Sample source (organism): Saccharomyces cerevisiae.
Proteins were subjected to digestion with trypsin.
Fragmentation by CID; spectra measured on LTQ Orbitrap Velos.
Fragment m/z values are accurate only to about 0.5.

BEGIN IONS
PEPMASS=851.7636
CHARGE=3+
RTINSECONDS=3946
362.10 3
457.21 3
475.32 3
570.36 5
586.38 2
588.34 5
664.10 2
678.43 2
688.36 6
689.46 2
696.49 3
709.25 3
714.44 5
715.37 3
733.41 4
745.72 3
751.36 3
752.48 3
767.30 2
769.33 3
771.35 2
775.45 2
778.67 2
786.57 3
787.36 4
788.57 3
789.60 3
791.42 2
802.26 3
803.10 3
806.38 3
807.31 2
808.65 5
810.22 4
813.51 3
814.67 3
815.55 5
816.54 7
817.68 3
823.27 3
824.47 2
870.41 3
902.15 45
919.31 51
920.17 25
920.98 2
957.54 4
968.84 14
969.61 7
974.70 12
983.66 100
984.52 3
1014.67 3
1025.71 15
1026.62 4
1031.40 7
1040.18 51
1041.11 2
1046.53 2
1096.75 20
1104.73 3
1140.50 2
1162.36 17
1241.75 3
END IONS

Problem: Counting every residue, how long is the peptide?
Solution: It has 22 residues.

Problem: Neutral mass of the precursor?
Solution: It is 2552.269 Da, since (m/z − 1.00728) × 3 gives that value.

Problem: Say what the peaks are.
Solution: 688.36 y(6), 787.36 y(7) +V, 957.54 y(9) +GI, 1104.73 y(10) +F, 1241.75 y(11) +H, 803.10 y(14)++ +AYE, 902.15 y(16)++ +TP, 983.66 y(17)++ +Y, 1040.18 y(18)++ +L, 1096.75 y(19)++ +L, 1162.36 y(20)++ +M, 362.10 b(3) +TEM, 588.34 b(5) +LL, 751.36 b(6) +Y, 974.70 y(17)-H2O++, 457.21 b(4)-H2O, 689.46 y(6) 13C

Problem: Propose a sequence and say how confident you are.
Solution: TEMLLYTPAYEHFGIVPLEAMK
Conf.: 0.99

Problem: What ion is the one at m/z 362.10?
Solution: Identity of m/z 362.10: b(3) - the first 3 residues (TEM), charge 1+.

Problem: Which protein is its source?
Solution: Alpha-1,3/1,6-mannosyltransferase ALG2 (ALG2, P43636), residues 325 to 346.

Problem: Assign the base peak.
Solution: The peak at m/z 983.66 is assigned to y(17)++, which represents the last 17 residues (YTPAYEHFGIVPLEAMK), charge 2+.